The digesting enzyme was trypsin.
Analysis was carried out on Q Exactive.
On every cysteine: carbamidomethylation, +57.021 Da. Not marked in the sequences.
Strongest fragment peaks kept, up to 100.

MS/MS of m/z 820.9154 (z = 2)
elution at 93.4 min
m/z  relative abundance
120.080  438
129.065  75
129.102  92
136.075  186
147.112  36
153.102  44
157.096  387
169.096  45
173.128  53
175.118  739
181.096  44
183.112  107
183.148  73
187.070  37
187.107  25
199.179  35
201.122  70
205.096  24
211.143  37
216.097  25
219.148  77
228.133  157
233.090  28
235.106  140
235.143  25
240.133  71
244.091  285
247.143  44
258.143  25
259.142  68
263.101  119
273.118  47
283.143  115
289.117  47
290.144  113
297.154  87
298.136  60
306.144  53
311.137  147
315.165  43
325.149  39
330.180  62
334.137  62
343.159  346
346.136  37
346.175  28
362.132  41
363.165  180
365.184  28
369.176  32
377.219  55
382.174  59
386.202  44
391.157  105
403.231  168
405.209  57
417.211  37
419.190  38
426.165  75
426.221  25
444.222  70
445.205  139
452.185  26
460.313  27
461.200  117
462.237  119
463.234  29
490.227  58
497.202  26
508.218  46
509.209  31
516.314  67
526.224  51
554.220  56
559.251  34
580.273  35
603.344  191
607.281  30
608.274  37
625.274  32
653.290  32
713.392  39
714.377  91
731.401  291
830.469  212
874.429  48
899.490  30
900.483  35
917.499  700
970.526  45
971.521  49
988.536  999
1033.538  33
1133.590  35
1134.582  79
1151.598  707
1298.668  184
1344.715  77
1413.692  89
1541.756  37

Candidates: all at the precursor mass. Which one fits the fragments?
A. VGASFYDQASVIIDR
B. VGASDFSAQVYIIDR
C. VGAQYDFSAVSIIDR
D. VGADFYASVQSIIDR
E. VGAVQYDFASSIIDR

The answer is D. How many b and y ions match? 10 for A, 9 for B, 9 for C, 18 for D and 9 for E.

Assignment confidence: almost certain, 99%
Peak identities:
988.536 → y9+
175.118 → y1+
1151.598 → y10+
917.499 → y8+
120.080 → Imm-F
157.096 → b2+
343.159 → b4+
731.401 → y6+
244.091 → internal GAD
830.469 → y7+
603.344 → y5+
136.075 → Imm-Y
1298.668 → y11+
403.231 → y3+
228.133 → b3+
311.137 → internal FY
235.106 → internal YA
263.101 → internal DF
283.143 → internal FY-CO
290.144 → y2+
391.157 → internal GADF
129.102 → a2+
714.377 → y6-NH3+
1413.692 → y12+
1134.582 → y10-NH3+
426.165 → internal DFY
129.065 → internal GA
516.314 → y4+
334.137 → internal ADF
382.174 → internal FYA
490.227 → b5+
273.118 → y2-NH3+
169.096 → internal SV-H2O
970.526 → y9-H2O+
386.202 → y3-NH3+
315.165 → a4+
325.149 → b4-H2O+
713.392 → y6-H2O+
187.070 → internal AD
1541.756 → y14+
1133.590 → y10-H2O+
653.290 → b6+
899.490 → y8-H2O+
497.202 → internal ADFY
187.107 → internal SV
216.097 → internal QS
Probably co-isolated: VTGFVGGGAQPM(ox)PLTSEEVESLLK, charge 3, m/z 821.42; its peaks: y1+ 147.112, b2+ 201.122, b3+ 258.143, b4+ 405.209, y4+ 460.313, y9+ 1033.538, y12+ 1344.715